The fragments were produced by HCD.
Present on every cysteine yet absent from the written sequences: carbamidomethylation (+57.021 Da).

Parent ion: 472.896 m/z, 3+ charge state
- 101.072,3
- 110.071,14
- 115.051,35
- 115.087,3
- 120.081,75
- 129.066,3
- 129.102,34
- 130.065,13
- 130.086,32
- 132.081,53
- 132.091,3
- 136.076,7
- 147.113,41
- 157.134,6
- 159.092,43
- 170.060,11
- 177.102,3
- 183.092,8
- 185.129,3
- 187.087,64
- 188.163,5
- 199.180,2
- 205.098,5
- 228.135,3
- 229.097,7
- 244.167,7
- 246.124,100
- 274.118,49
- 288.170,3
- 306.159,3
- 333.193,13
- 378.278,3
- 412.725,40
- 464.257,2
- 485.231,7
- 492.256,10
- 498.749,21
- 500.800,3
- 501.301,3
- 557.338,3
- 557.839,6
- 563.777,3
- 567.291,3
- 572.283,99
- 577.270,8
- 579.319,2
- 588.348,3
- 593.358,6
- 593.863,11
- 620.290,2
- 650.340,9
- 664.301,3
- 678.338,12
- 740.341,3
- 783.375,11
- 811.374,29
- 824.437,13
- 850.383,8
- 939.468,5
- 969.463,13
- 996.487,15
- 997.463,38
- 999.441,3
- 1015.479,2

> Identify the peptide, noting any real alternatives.
1. SWFGDTRYAWK, 0.99

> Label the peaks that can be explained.
147.11 y1 | 333.19 y2 | 567.29 y4 | 824.44 y6 | 412.73 y6 2+ | 939.47 y7 | 996.49 y8 | 498.75 y8 2+ | 572.28 y9 2+ | 274.12 b2 | 850.38 b7 | 129.10 y1-H2O | 130.09 y1-NH3 | 246.12 a2 | 177.10 int FG-CO | 205.10 int FG | 492.26 int TRYA | 120.08 imm. F | 136.08 imm. Y | 159.09 imm. W

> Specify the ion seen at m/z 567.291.
m/z 567.291 is due to y4, that is, the last 4 residues (YAWK), charge 1+.

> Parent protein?
Zinc fingers and homeoboxes protein 1 (ZHX1, Q9UKY1), residues 706 to 716.